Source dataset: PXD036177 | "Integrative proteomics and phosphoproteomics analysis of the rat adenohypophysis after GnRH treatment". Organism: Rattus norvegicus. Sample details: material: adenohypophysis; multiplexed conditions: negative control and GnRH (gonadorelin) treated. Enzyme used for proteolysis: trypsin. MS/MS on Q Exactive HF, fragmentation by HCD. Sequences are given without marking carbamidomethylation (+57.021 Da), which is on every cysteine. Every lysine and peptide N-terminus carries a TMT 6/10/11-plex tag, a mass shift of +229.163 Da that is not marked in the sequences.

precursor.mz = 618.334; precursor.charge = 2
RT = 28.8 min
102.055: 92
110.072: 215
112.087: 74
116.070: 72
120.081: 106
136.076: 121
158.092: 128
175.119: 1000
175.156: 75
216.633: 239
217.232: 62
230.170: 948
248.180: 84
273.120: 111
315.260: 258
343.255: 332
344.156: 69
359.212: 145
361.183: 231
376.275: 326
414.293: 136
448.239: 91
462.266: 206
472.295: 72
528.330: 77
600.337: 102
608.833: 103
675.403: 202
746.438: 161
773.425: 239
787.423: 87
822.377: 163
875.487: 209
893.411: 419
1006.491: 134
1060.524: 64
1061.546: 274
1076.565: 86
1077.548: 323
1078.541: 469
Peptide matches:
1. IAGGFAEADR 99%
PTMs: only the fixed ones
Explained intensity: 60%
Cleavages seen: 7 of 9
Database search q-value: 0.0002
Explained peaks: 102.055 E immonium | 112.087 R-NH3 immonium | 120.081 F immonium | 158.092 y1-NH3 | 175.119 y1 | 230.170 tag ion | 273.120 y2-NH3 | 315.260 a1 | 343.255 b1 | 344.156 y3-NH3 | 361.183 y3 | 414.293 b2 | 528.330 b4 | 675.403 b5 | 746.438 b6 | 822.377 y8 | 875.487 b7 | 893.411 y9 | 1061.546 b9